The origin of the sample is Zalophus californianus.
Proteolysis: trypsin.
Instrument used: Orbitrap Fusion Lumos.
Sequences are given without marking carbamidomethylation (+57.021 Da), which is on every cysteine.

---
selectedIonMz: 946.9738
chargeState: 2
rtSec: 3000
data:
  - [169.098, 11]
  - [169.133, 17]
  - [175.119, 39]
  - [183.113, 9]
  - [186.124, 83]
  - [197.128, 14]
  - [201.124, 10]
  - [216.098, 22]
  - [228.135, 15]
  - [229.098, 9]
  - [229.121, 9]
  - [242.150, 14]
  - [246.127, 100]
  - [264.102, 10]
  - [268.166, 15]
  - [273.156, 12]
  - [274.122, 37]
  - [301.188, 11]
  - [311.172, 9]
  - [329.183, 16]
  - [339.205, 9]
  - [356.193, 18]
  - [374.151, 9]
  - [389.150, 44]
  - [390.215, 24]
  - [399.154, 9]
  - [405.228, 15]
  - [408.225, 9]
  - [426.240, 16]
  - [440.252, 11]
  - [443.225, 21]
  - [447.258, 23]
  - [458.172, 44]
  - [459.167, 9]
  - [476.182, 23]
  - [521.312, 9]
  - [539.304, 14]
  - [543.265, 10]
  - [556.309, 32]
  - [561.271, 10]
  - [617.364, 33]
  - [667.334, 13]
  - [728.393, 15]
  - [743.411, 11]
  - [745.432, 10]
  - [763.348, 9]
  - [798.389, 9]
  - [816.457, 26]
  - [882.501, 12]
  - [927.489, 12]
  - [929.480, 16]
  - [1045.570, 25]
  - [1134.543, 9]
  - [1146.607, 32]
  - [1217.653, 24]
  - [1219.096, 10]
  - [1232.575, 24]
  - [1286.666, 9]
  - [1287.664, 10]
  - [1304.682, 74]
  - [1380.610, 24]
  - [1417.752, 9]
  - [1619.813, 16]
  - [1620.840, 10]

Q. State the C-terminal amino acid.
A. Residue: lysine (K).

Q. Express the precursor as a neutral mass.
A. 1891.933 Da. Working: subtract the proton mass 1.00728 from the m/z, then multiply by 2.

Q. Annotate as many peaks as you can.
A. 246.127 [a2], 1304.682 [y13], 458.172 [b4-H2O], 389.150 [b3], 274.122 [b2], 617.364 [y6], 1146.607 [y11], 816.457 [y8], 1045.570 [y10], 1217.653 [y12], 476.182 [b4], 447.258 [y4], 1619.813 [y16], 728.393 [y7-NH3], 927.489 [y9-NH3], 745.432 [y7], 1287.664 [y13-NH3], 201.124 [int SI], 1286.666 [y13-H2O], 229.121 [int LD], 1417.752 [y14], 183.113 [int SI-H2O]

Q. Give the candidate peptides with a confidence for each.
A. CLDSISATTQAQGLSNVK
Probability correct: 99%
Other contenders: -

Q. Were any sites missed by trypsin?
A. There are none.

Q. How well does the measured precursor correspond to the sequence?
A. Error in ppm: +1.1 (calculated m/z 946.9727).